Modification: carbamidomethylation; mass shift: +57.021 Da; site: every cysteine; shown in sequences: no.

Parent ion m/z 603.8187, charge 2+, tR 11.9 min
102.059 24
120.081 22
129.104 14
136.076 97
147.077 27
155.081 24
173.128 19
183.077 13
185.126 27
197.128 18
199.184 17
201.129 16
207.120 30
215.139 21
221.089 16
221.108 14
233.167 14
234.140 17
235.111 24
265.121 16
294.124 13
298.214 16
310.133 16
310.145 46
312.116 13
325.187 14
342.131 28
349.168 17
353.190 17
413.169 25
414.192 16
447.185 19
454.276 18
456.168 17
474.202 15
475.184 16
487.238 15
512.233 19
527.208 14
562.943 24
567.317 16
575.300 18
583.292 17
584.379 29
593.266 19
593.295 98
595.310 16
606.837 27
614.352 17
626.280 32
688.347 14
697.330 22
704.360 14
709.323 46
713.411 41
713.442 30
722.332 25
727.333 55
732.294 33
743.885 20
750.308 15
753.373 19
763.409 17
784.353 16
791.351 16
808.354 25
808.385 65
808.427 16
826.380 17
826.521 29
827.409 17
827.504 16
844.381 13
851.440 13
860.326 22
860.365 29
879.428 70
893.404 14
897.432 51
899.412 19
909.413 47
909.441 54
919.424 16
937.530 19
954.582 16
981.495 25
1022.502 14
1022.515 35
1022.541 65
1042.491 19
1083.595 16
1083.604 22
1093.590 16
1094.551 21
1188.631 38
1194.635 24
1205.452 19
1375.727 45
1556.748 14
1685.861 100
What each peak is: 234.14: y2, 349.17: y3, 593.30: y5, 808.39: y7, 909.44: y8, 1022.52: y9, 185.13: b2, 298.21: b3, 614.35: b6, 129.10: y1-18, 791.35: y7-17, 595.31: parent-17^2+, 120.08: F immonium
ID: IALTSQPFDSK (prob. 99%)
Modified residues: none
Elemental formula: C54H87N13O18
Precursor mass error: -5.3 ppm
Explained intensity: 16%
Bonds covered: 6 of 10
Taxon: Strongyloides stercoralis
Order not shown by the fragments: I1-A2, S5-Q6, P7-F8, S10-K11

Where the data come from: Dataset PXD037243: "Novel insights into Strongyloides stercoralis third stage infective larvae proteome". The sample material stems from Strongyloides stercoralis. Sample conditions: material: infective third-stage larvae (iL3); time: 3 days agar plate culture; extract: RapiGest SF in TEAB lysate, tryptic digest. Digestion protease: trypsin. Note that the instrument was TripleTOF 5600.